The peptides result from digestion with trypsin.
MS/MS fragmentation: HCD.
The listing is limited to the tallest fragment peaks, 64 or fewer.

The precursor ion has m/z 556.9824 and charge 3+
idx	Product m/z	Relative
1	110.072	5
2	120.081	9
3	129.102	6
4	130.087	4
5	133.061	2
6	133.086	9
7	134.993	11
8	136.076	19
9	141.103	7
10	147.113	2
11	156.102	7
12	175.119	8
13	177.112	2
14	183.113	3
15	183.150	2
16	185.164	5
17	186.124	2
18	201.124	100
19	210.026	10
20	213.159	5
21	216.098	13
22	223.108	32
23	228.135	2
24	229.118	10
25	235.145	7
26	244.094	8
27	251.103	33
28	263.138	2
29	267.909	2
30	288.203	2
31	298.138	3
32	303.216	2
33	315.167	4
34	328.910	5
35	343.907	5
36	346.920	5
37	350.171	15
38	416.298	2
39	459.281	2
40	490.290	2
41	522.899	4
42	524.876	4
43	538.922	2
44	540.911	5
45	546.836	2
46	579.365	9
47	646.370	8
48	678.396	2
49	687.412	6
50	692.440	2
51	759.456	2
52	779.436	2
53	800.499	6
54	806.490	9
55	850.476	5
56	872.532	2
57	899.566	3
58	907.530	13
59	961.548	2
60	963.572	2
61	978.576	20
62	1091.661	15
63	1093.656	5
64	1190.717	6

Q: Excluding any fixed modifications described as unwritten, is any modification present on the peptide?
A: No, there is none to report.

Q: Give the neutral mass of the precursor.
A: Mass (neutral) 1667.925 Da, computed as (m/z − 1.00728) × 3.

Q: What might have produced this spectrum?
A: DISYVLATNIYLRK (0.99)

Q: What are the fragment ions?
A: y1-H2O (129.10); y1-NH3 (130.09); imm(Y) (136.08); y1 (147.11); int. VL-CO (185.16); a2 (201.12); int. VL (213.16); int. TN (216.10); int. SY-CO (223.11); int. NI (228.14); b2 (229.12); int. YV-CO (235.15); int. SY (251.10); int. YV (263.14); b3-H2O (298.14); y2 (303.22); int. SYV (350.17); y3 (416.30); y4 (579.37); y5 (692.44); y6 (806.49); y7 (907.53); y8-NH3 (961.55); y8 (978.58); y9 (1091.66); y10 (1190.72)